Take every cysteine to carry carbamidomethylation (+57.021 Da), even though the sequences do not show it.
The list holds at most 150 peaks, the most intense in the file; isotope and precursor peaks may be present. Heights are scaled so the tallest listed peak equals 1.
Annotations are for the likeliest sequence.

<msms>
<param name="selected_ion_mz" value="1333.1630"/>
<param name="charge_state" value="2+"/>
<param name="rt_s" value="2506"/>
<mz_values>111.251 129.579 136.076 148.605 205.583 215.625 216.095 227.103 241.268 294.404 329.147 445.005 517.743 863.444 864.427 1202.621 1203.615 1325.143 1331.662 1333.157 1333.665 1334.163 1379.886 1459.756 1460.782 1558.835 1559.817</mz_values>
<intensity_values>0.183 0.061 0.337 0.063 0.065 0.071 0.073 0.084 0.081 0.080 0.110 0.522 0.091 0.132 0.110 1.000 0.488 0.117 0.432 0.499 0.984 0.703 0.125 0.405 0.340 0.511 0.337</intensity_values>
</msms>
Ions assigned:
imm. Y 136.076
b2+ 216.095
EP internal 227.103
QEA internal 329.147
y7+ 863.444
y10+ 1202.621
y10+ isotope 1203.615
precursor++ 1333.157
precursor++ isotope 1333.665
precursor++ 2nd isotope 1334.163
y12+ 1459.756
y13+ 1558.835
Peptide candidates:
- TNETGYQEAIVKEPEINTTLQMR (0.60)
Precursor neutral mass: 2664.311 Da

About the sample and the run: The sample derives from Homo sapiens. Digest: trypsin. Fragmentation | HCD.